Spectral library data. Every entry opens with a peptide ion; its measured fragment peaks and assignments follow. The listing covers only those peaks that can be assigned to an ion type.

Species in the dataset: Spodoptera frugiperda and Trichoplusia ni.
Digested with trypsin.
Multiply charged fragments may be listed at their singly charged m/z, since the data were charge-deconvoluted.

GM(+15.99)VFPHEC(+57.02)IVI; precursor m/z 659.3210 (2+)
110.072 75 immonium H
120.081 95 immonium F
132.102 35 y1+
133.043 17 immonium C(cam)
141.066 16 b2-CH4SO+
205.064 100 b2+
231.170 34 y2+
304.132 37 b3+
364.163 21 int. PHE
524.189 27 int. PHEC(+57.02)
637.276 28 int. PHEC(+57.02)I
750.357 14 b7-CH4SO+
910.387 39 b8-CH4SO+
974.383 42 b8+
1059.476 31 a9+
1087.470 22 b9+
Reliability: 0.99

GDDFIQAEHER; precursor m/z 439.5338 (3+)
110.072 17 immonium H
112.087 3 immonium R-NH3
120.081 75 immonium F
145.061 34 a2+
173.056 51 b2+
175.119 40 y1+
200.103 3 int. QA
203.066 5 int. DD-CO
221.115 12 y3++
231.061 9 int. DD
235.108 60 int. DF-CO
242.150 12 int. IQ
249.098 4 int. EH-H2O
263.103 29 int. DF
267.111 8 int. EH
270.072 6 b3-H2O+
288.083 19 b3+
304.162 19 y2+
338.145 3 int. AEH
376.178 38 y6-H2O++
552.252 10 y4-H2O+
570.264 26 y4+
624.274 5 y5-NH3+
641.300 91 y5+
751.348 10 y6-H2O+
752.335 100 y6-NH3+
769.359 77 y6+
Reliability: 0.99

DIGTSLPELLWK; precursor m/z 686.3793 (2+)
129.102 5 y1-H2O+
130.086 5 y1-NH3+
147.113 8 y1+
159.076 4 int. GT
159.091 5 immonium W
183.149 7 int. LP-CO
201.123 100 a2+
211.144 6 int. LP
227.102 10 int. PE
229.118 17 b2+
286.139 8 b3+
333.192 16 y2+
340.185 26 int. LPE
369.177 2 b4-H2O+
446.276 8 y3+
453.269 12 int. LPEL
456.206 2 b5-H2O+
559.362 6 y4+
639.351 5 int. PELLW
785.454 33 y6+
898.537 5 y7+
985.570 6 y8+
1125.631 3 y10-H2O+
1143.642 8 y10+
Reliability: 0.99

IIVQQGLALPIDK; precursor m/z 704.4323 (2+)
129.102 30 y1-H2O+
130.086 11 y1-NH3+
143.118 6 int. GL-CO
147.113 21 y1+
171.113 6 int. GL
183.149 15 int. LP-CO
185.165 8 int. IV-CO
199.180 80 a2+
211.144 10 int. LP
213.160 8 int. IV
227.175 63 b2+
228.134 24 int. VQ
242.150 11 int. GLA
244.130 5 y2-H2O+
262.140 33 y2+
326.170 17 int. PID
326.241 8 b3+
370.209 5 int. QGLA
472.276 100 y4+
585.361 15 y5+
656.399 13 y6+
826.503 21 y8+
937.542 10 y9-NH3+
954.564 9 y9+
1064.608 10 y10-H2O+
1181.690 7 y11+
Reliability: 0.99

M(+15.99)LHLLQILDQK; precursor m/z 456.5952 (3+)
110.072 23 immonium H
129.102 37 y1-H2O+
130.086 14 y1-NH3+
147.113 26 y1+
197.128 15 b2-CH4SO+
199.180 42 int. LL-CO
201.123 19 int. LD-CO
214.155 4 int. LQ-CO
223.155 7 int. LH-CO
227.175 65 int. LL
229.118 17 int. LD
233.133 6 a2+
242.150 6 int. LQ
244.093 13 int. DQ
251.150 19 int. LH
257.161 45 y2-H2O+
258.145 100 y2-NH3+
275.171 62 y2+
334.188 33 b3-CH4SO+
342.202 7 int. ILD
357.176 9 int. LDQ
364.236 7 int. LHL
373.171 8 y3-NH3+
380.174 7 b3-H2O+
390.198 48 y3+
398.185 59 b3+
447.271 55 b4-CH4SO+
483.274 25 a4+
503.283 64 y4+
511.270 53 b4+
560.355 22 b5-CH4SO+
596.358 30 a5+
616.366 31 y5+
624.353 47 b5+
688.414 18 b6-CH4SO+
727.399 18 y6-NH3+
752.411 34 b6+
Reliability: 0.99

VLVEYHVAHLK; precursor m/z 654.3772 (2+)
110.072 29 immonium H
129.102 26 y1-H2O+
130.086 16 y1-NH3+
136.076 16 immonium Y
147.113 26 y1+
185.165 100 a2+
201.123 10 int. VE-CO
209.104 8 int. AH
213.160 96 b2+
229.118 15 int. VE
251.150 12 int. HL
260.197 18 y2+
301.129 6 int. YH
308.171 9 int. HVA
312.227 10 b3+
322.187 8 int. AHL
342.202 5 int. LVE
392.182 4 int. VEY
397.255 16 y3+
400.197 5 int. YHV
421.255 4 int. VAHL
430.172 8 int. EYH
441.271 4 b4+
445.230 4 int. HVAH
468.293 29 y4+
498.766 5 y8++
529.240 13 int. VEYH
567.361 20 y5+
704.420 36 y6+
741.391 10 b6+
840.457 5 b7+
867.483 41 y7+
911.500 9 b8+
978.515 16 y8-H2O+
996.525 31 y8+
1095.593 43 y9+
1208.680 10 y10+
Reliability: 0.99